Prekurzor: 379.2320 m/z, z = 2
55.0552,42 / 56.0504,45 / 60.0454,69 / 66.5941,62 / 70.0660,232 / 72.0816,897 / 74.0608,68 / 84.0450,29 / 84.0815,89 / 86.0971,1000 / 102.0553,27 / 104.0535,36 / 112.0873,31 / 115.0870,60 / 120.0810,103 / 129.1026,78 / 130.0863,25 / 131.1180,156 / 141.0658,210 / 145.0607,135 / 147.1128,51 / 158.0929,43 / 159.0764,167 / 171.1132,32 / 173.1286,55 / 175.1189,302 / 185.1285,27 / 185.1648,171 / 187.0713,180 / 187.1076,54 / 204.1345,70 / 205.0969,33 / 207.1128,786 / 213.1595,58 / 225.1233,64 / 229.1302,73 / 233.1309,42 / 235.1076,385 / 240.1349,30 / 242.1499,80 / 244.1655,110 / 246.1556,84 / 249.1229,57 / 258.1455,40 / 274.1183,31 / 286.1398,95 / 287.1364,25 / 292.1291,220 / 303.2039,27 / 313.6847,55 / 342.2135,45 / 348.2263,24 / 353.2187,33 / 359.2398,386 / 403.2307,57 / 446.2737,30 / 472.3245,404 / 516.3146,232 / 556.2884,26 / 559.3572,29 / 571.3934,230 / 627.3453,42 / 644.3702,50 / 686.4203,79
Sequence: ADVILAR
Reliability: secure
Formula: C33H60N10O10 | Bond coverage: 6 of 6 | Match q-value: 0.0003 | Neutral mass: 756.449 Da
Fragment annotation: imm(L/I) = 86.0971; imm(V) = 72.0816; y4 = 472.3245; y3 = 359.2398; y1 = 175.1189; y5 = 571.3934; b2 = 187.0713; VI-CO internal = 185.1648; a2 = 159.0764; b3 = 286.1398; y2 = 246.1556; y6 = 686.4203; y2-NH3 = 229.1302; VI internal = 213.1595; y3-NH3 = 342.2135; y1-NH3 = 158.0929; a3 = 258.1455; imm(R-NH3) = 112.0873; LA internal = 185.1285

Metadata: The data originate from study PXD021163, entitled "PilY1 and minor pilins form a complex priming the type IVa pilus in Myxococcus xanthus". The sample was prepared from Myxococcus xanthus DK 1622. Sample conditions: strain: DK1622 derivative. Proteins were cut into peptides with trypsin. The instrument in this experiment was Q Exactive.